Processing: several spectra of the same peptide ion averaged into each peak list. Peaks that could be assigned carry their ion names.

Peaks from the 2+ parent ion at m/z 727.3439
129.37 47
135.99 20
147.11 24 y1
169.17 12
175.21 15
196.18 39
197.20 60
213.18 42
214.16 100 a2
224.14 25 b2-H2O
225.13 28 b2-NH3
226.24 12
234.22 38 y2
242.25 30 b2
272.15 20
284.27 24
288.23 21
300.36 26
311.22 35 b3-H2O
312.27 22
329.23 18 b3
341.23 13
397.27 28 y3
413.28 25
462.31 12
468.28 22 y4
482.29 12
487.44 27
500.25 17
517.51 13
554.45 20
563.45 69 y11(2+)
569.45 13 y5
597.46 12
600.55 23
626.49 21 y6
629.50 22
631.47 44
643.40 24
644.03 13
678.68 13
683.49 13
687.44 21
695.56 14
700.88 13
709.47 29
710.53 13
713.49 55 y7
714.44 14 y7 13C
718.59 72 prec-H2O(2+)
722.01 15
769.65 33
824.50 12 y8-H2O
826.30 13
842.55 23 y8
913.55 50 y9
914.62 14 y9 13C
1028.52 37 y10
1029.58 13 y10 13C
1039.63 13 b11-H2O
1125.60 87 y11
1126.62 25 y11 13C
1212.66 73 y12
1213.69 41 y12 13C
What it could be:
1. QISPDAESGTAYSK (confidence 99%)
Mods: none; Explained intensity: 55%

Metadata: Sample species: Zea mays. Fragmented using HCD. Low-resolution MS/MS; allow 0.5 m/z on fragment masses.